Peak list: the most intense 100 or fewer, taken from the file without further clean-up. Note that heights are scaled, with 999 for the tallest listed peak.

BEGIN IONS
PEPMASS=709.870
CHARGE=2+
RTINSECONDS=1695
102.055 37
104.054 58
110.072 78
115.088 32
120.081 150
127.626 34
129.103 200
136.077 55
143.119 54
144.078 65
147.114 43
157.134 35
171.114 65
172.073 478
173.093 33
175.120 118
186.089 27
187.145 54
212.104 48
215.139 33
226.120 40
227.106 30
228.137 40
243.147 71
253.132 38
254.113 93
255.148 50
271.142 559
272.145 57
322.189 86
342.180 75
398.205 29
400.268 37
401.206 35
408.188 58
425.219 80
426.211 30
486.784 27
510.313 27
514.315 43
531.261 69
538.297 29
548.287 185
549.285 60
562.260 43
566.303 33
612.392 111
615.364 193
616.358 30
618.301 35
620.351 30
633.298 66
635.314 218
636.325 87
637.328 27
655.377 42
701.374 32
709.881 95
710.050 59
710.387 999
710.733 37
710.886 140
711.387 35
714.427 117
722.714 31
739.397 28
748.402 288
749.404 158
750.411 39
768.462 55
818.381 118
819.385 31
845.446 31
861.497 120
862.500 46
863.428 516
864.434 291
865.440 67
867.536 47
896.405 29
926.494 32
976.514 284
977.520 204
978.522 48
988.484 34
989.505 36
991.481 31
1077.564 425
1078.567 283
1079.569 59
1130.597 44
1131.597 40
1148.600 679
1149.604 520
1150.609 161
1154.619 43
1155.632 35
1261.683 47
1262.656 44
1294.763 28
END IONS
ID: NGVATIDLSPEFR (prob. 0.99)
Modifications: none
Bond coverage: 10 of 12
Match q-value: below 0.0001
Protein: Sporulation and spore germination (DEACI_1291, A0A8S0Y0U3)
Residues: 126-138
Peak labels:
- y1, 175.120
- y2, 322.189
- y4, 548.287
- y5, 635.314
- y6, 748.402
- y7, 863.428
- y8, 976.514
- y9, 1077.564
- y10, 1148.600
- b2, 172.073
- b3, 271.142
- b4, 342.180
- y4-NH3, 531.261
- y10-H2O, 1130.597
- b3-H2O, 253.132
- b3-NH3, 254.113
- b5-H2O, 425.219
- b6-H2O, 538.297
- a2, 144.078
- a3, 243.147
- int(AT), 173.093
- int(TI-CO), 187.145
- int(TI), 215.139
- int(PE), 227.106
- int(GVA), 228.137
- int(ATID), 401.206
- E immonium, 102.055
- F immonium, 120.081
- b3 iso1, 272.145
- y6 iso1, 749.404
- y6 iso2, 750.411
- y7 iso1, 864.434
- y7 iso2, 865.440
- y8 iso1, 977.520
- y8 iso2, 978.522
- y9 iso1, 1078.567
- y9 iso2, 1079.569
- y10-H2O iso1, 1131.597
- y10 iso1, 1149.604
- y10 iso2, 1150.609
Likely co-fragmented peptide: LGDKIQLVGDDLFVTNPKR (3+, m/z 710.07): b2 171.114, y3 400.268, y4 514.315, y5 615.364, b6 655.377, y6 714.427, b7 768.462, y7 861.497, b8 867.536, b11 1154.619

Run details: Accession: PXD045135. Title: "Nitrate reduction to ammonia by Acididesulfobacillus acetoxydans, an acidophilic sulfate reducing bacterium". The sample was obtained from Acididesulfobacillus acetoxydans. The digesting enzyme was trypsin. Which instrument and fragmentation? Orbitrap Exploris 480 and HCD.